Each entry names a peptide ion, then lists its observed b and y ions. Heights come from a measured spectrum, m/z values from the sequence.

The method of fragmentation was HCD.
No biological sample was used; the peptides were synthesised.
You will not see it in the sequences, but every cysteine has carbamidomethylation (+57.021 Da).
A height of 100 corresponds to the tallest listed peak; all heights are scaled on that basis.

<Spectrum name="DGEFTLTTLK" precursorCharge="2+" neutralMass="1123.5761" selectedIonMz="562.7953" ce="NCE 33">
<mz_values>147.113 173.056 260.197 302.098 338.716 361.245 449.167 462.292 575.376 676.424 823.492 952.535</mz_values>
<intensity_values>39 53 23 58 3 33 3 49 44 90 100 11</intensity_values>
<assignment>"y1" "b2" "y2" "b3" "y6^2" "y3" "b4" "y4" "y5" "y6" "y7" "y8"</assignment>
</Spectrum>

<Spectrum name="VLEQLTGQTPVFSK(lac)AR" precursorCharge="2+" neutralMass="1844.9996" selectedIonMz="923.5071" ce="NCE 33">
<mz_values>175.119 213.160 246.156 342.202 446.272 470.261 533.304 553.304 583.345 680.373 684.393 741.414 779.441 876.494 977.541 1105.600 1162.621 1263.669 1376.753</mz_values>
<intensity_values>15 39 7 19 7 10 16 1 4 19 2 1 3 100 53 16 64 65 18</intensity_values>
<assignment>"y1" "b2" "y2" "b3" "y3" "b4" "y4" "y9^2" "b5" "y5" "b6" "b7" "y6" "y7" "y8" "y9" "y10" "y11" "y12"</assignment>
</Spectrum>

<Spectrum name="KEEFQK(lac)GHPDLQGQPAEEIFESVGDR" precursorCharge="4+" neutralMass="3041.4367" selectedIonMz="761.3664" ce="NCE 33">
<mz_values>175.119 258.145 290.146 347.167 446.236 522.923 533.268 565.609 597.960 634.799 662.310 662.314 674.823 691.341 755.370 783.881 809.379 831.392 847.910 862.430 919.452 922.463 931.955 996.477 1051.505 1056.511 1060.998 1117.540 1180.548 1251.585 1268.591 1348.638 1348.646 1509.733 1694.813</mz_values>
<intensity_values>28 4 26 19 8 3 45 4 3 10 38 38 7 19 30 14 95 4 100 7 4 31 14 15 21 16 33 5 21 5 3 8 8 5 8</intensity_values>
<assignment>"y1" "b2" "y2" "y3" "y4" "b13^3" "y5" "b14^3" "b15^3" "b10^2" "y6" "b5" "y12^2" "b11^2" "b12^2" "b13^2" "y7" "y15^2" "b14^2" "b6" "b7" "y8" "b16^2" "b17^2" "y9" "b8" "b18^2" "b19^2" "y10" "y11" "b10" "y12" "b23^2" "b12" "b14"</assignment>
</Spectrum>

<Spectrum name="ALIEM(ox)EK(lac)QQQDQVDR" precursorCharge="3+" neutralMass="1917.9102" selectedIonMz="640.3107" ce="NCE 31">
<mz_values>175.119 185.128 195.111 290.146 298.213 389.214 427.255 444.712 452.228 508.741 516.258 517.273 608.799 632.300 644.316 703.333 760.358 811.360 815.393 888.417 903.449 1016.476 1031.508 1216.592 1345.634</mz_values>
<intensity_values>98 80 3 65 16 39 20 13 20 3 7 66 9 100 12 11 49 8 17 44 17 27 2 4 1</intensity_values>
<assignment>"y1" "b2" "y3^2" "y2" "b3" "y3" "b4" "y7^2" "b7^2" "y8^2" "b8^2" "y4" "y9^2" "y5" "b10^2" "b6" "y6" "y12^2" "b13^2" "y7" "b7" "y8" "b8" "y9" "y10"</assignment>
</Spectrum>

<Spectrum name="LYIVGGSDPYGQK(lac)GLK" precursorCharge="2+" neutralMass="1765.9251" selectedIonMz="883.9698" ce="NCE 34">
<mz_values>147.113 260.197 277.155 317.218 390.239 481.769 517.334 702.414 962.531 1077.557 1164.589 1221.611 1278.632 1377.701</mz_values>
<intensity_values>6 4 100 7 19 9 18 17 77 5 5 12 37 17</intensity_values>
<assignment>"y1" "y2" "b2" "y3" "b3" "y8^2" "y4" "y6" "y8" "y9" "y10" "y11" "y12" "y13"</assignment>
</Spectrum>

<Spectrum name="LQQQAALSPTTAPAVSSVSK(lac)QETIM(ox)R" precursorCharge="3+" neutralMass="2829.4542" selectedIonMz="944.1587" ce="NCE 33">
<mz_values>175.119 242.150 322.154 370.208 435.238 497.255 498.267 536.286 540.771 569.304 640.341 665.329 753.425 793.387 810.917 840.457 993.503 1038.558 1080.535 1139.605 1179.604 1210.643 1266.636 1353.668 1378.733 1452.736 1523.773 1620.826 1691.863</mz_values>
<intensity_values>27 28 26 17 13 6 8 34 7 22 34 26 36 63 21 47 32 5 100 7 28 24 32 51 5 19 11 57 6</intensity_values>
<assignment>"y1" "b2" "y2" "b3" "y3" "y7^2" "b4" "y4" "y8^2" "b5" "b6" "y5" "b7" "y6" "y14^2" "b8" "y7" "b10" "y8" "b11" "y9" "b12" "y10" "y11" "b14" "y12" "y13" "y14" "y15"</assignment>
</Spectrum>

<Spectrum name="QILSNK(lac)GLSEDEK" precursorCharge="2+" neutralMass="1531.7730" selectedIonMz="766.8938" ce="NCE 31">
<mz_values>147.113 242.150 276.155 355.234 389.185 391.182 407.227 442.266 463.769 489.243 520.225 546.264 556.309 607.257 646.322 693.841 720.341 777.362 813.446 977.479 1091.521 1178.554 1291.638 1386.675 1404.722</mz_values>
<intensity_values>74 83 47 20 7 42 3 1 2 10 31 19 1 36 3 3 14 100 2 31 48 90 84 2 11</intensity_values>
<assignment>"y1" "b2" "y2" "b3" "y7^2" "y3" "b7^2" "b4" "b8^2" "y8^2" "y4" "y9^2" "b5" "y5" "y11^2" "b12^2" "y6" "y7" "b7" "y8" "y9" "y10" "y11" "b12" "y12"</assignment>
</Spectrum>